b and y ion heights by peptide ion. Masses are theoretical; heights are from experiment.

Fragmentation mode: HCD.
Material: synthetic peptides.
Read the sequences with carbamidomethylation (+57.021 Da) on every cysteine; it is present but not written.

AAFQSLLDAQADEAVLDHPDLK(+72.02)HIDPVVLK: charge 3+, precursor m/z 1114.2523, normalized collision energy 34
• 143.081[15] b(2)
• 147.113[35] y(1)
• 260.197[20] y(2)
• 290.150[19] b(3)
• 359.265[33] y(3)
• 555.386[100] y(5)
• 670.413[15] y(6)
• 1445.836[17] y(12)

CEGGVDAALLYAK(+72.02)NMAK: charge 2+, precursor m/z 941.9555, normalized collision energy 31
• 147.113[35] y(1)
• 218.150[16] y(2)
• 347.102[100] b(3)
• 349.190[19] y(3)
• 404.123[52] b(4)
• 463.233[46] y(4)
• 505.771[5] y(8)++
• 663.349[49] y(5)
• 710.842[14] b(13)++
• 734.387[67] y(6)
• 897.450[89] y(7)
• 986.461[3] b(10)
• 1010.534[71] y(8)
• 1123.618[60] y(9)
• 1194.655[31] y(10)
• 1265.692[36] y(11)
• 1380.719[51] y(12)
• 1420.678[2] b(13)
• 1479.788[14] y(13)
• 1536.809[8] y(14)
• 1593.830[16] y(15)
• 1722.873[3] y(16)

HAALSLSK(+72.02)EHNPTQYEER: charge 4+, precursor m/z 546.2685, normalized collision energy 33
• 175.119[70] y(1)
• 209.103[64] b(2)
• 280.140[29] b(3)
• 298.637[5] y(4)++
• 304.162[50] y(2)
• 340.690[3] b(7)++
• 393.224[34] b(4)
• 433.204[35] y(3)
• 461.717[3] y(7)++
• 480.257[74] b(5)
• 486.916[5] b(13)+++
• 573.799[18] b(10)++
• 587.268[10] y(9)++
• 593.341[21] b(6)
• 596.267[100] y(4)
• 630.820[72] b(11)++
• 680.373[7] b(7)
• 724.326[92] y(5)
• 729.870[8] b(13)++
• 751.847[11] y(11)++
• 795.363[31] y(12)++
• 825.374[8] y(6)
• 851.905[4] y(13)++
• 875.431[36] b(15)++
• 922.427[45] y(7)
• 1009.531[7] b(9)
• 1036.469[17] y(8)
• 1173.528[6] y(9)